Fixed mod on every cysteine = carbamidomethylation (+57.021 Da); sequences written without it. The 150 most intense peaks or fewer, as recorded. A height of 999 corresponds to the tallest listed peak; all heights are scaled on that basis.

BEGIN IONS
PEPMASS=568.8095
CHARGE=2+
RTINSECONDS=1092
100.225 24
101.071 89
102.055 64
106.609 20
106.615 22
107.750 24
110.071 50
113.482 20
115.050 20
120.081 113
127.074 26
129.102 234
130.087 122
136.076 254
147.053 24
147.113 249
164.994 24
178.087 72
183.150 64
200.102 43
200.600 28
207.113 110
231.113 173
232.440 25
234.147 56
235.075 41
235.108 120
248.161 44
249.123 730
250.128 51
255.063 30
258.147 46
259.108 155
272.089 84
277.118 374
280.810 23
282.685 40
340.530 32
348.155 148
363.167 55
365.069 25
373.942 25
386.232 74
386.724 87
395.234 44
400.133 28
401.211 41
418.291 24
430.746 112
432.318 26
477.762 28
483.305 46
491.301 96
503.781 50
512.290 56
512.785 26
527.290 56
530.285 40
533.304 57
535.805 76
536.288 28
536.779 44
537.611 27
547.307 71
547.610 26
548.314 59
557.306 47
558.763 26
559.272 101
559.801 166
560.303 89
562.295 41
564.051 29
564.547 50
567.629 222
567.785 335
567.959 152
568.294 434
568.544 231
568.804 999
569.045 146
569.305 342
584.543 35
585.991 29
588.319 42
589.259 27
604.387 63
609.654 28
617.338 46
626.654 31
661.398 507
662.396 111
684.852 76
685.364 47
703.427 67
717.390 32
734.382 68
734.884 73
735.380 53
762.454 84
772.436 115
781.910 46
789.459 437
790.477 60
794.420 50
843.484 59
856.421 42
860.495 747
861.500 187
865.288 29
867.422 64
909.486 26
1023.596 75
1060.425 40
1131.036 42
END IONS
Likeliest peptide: [Acetyl]-AYAQGISRTK
Estimated confidence: 0.99
Modified residues: acetylation on the N-terminus
Chemical formula: C49H81N15O16
Cleavages seen: 8 of 9
Protein: Citrate synthase, mitochondrial (CS, O75390)
Order taken from the database: S7-R8
Ions assigned:
imm. Q: 101.071
y1-H2O: 129.102
y1-NH3: 130.087
imm. Y: 136.076
y1: 147.113
internal AQ: 200.102
internal YA-CO: 207.113
internal YA: 235.108
y2: 248.161
a2: 249.123
a2 isotope: 250.128
internal GIS: 258.147
b2-H2O: 259.108
b2: 277.118
b3: 348.155
internal YAQ: 363.167
y7-H2O++: 386.232
y7-NH3++: 386.724
y7++: 395.234
y8++: 430.746
y4: 491.301
y9++: 512.290
prec-H2O++: 559.801
prec-H2O++ isotope: 560.303
prec++: 568.804
prec++ isotope: 569.305
y5: 604.387
y6: 661.398
y6 isotope: 662.396
y7-NH3: 772.436
y7: 789.459
y8: 860.495
y8 isotope: 861.500

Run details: Sample source (organism): Homo sapiens. The proteins underwent trypsin digestion. Ion dissociation was performed by HCD.